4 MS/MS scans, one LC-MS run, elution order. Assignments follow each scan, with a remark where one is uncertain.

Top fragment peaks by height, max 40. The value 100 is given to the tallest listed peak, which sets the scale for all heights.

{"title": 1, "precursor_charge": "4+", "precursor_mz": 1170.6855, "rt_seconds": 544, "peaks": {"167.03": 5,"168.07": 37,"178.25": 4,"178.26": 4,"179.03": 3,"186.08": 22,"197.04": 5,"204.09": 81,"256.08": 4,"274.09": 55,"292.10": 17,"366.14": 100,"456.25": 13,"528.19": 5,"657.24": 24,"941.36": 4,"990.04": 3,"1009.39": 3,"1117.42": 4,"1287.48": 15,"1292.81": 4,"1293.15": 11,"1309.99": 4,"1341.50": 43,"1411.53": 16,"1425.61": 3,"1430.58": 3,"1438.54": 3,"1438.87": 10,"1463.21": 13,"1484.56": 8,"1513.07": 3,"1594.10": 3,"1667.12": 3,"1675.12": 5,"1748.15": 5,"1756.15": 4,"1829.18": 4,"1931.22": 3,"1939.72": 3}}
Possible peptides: no peptide assigned

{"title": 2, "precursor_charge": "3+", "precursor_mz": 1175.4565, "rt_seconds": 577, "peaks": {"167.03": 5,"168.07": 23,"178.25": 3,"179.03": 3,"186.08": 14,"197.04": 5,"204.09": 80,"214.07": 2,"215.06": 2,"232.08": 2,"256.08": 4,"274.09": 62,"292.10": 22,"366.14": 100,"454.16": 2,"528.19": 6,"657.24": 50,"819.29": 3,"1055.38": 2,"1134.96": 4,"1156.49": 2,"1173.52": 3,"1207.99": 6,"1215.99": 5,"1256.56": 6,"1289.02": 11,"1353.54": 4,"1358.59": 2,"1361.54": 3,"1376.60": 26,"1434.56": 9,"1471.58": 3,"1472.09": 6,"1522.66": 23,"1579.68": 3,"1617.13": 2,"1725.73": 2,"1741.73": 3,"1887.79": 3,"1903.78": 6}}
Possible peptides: unknown

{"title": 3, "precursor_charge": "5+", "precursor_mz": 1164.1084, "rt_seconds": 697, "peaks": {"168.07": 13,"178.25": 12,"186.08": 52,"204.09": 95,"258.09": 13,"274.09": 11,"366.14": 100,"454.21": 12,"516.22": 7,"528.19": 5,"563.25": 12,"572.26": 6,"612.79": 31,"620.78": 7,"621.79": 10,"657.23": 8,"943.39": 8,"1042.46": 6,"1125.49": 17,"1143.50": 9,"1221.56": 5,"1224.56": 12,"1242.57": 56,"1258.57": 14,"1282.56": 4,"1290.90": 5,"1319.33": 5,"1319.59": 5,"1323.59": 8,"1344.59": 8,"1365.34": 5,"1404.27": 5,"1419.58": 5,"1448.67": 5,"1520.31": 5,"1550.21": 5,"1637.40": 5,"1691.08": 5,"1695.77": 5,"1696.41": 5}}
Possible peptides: no confident match

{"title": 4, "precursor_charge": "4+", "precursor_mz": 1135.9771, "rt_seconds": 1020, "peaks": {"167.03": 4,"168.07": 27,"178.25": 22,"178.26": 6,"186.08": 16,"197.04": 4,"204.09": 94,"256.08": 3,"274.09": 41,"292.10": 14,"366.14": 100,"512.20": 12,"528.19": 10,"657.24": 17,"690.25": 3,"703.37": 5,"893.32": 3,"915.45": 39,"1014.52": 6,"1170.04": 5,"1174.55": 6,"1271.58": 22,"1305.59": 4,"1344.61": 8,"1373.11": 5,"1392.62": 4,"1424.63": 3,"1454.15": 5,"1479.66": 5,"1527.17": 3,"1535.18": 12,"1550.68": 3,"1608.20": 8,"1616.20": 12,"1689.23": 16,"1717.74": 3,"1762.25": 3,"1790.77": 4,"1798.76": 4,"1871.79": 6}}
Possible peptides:
#1 GLTFQQNASSMC[+57.0215]VPDQDTAIR carrying about 2200 Da of N-glycan of unsettled composition, taking the precursor as the M+2 isotope peak (fairly high)
Fragment assignments:
| m/z | ion |
|---|---|
| 703.37 | y6 |
| 915.45 | y8 |
| 1014.52 | y9 |
| 1174.55 | y10 |
| 1305.59 | y11 |
| 1392.62 | y12 |
| 1479.66 | y13 |
| 1550.68 | y14 |
| 1424.63 | b13 |
| 168.07 | ox HexNAc-2H2O |
| 186.08 | ox HexNAc-H2O |
| 204.09 | ox HexNAc |
| 366.14 | ox HexHexNAc |
| 512.20 | ox HexHexNAcFuc |
| 528.19 | ox Hex2HexNAc |
| 1170.04 | Y0^2+ |
| 1271.58 | Y1^2+ |
| 1344.61 | Y1+Fuc^2+ |
| 1373.11 | Y2^2+ |
| 1454.15 | Y3^2+ |
| 1535.18 | Y4^2+ |
| 1616.20 | Y5^2+ |

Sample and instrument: Sampled organism(s): Homo sapiens. Cleavage enzyme: trypsin. The measurements used Orbitrap Fusion Lumos as the mass spectrometer and HCD for fragmentation.